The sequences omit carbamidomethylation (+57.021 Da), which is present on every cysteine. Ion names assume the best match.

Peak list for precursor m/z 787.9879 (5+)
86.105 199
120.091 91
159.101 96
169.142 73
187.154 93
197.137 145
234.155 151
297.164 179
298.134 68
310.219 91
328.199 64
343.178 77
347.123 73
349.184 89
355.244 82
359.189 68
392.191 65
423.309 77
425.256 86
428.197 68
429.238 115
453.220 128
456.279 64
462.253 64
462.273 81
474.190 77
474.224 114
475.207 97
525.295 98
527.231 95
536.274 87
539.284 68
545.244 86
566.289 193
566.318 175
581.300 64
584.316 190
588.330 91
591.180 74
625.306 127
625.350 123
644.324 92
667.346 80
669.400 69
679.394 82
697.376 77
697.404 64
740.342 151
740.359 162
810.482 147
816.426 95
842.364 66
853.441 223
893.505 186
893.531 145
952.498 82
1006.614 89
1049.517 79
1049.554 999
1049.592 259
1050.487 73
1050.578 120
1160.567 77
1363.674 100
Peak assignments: y4 at 462.253; y6 at 740.342; y7 at 853.441; y8 at 952.498; y9 at 1049.554; y11 at 1363.674; b7 at 697.376; b8 at 810.482; y10-NH3 at 1160.567; b6-H2O at 566.289; b9-H2O at 893.505
Possible identities:
- EGGVQLLLTIVDTPGFGDAVDNSNCWQPVIDYIDSK (confidence 0.60)

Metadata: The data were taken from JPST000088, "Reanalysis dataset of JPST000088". Biological source: Homo sapiens. Protein digestion was performed with trypsin. MS used: TripleTOF 5600.